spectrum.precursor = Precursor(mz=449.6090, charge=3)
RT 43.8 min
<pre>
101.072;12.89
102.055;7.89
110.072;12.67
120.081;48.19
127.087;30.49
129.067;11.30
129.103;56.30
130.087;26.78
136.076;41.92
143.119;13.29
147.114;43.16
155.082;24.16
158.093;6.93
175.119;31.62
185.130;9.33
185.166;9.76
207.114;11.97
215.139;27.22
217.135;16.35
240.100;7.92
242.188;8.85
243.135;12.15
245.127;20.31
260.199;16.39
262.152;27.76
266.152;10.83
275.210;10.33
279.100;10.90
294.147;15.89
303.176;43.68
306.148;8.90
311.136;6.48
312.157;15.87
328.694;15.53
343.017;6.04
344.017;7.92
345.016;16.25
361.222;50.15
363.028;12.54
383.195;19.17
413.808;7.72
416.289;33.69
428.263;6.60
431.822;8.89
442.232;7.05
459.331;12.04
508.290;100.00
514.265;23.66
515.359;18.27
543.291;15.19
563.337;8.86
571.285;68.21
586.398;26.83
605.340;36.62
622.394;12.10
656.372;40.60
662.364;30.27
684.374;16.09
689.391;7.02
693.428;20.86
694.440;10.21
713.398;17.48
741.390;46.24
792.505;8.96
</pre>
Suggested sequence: LEQALVAYALKK - 99%
Modified residues: none; Monoisotopic mass: 1345.7969 Da; Intensity explained: 22%; Bond coverage: 8 of 11; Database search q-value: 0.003; Protein: Serine--tRNA ligase, mitochondrial (DIA4, P38705); Protein's organism: Saccharomyces cerevisiae; Order not shown by the fragments: L1-E2, Q3-A4, A9-L10
Annotation: 101.072 = imm. Q | 102.055 = imm. E | 129.103 = y1-H2O | 130.087 = y1-NH3 | 136.076 = imm. Y | 147.114 = y1 | 215.139 = a2 | 243.135 = b2 | 275.210 = y2 | 442.232 = b4 | 459.331 = y4 | 622.394 = y5 | 693.428 = y6 | 792.505 = y7
Further peaks fit a co-eluting peptide: ERLDGLGPFVSR/3 at m/z 449.25, with 175.119 = y1 | 262.152 = y2 | 361.222 = y3 | 508.290 = y4 | 514.265 = b4 | 571.285 = b5 | 605.340 = y5 | 662.364 = y6 | 684.374 = b6 | 741.390 = b7

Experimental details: Sample from Saccharomyces cerevisiae. Sample details: material: mitochondria; genotype: fmp40 deletion; method: Orbitrap Exploris 480, DDA positive mode. Protein digestion was performed with trypsin. Precursor fragmentation: HCD.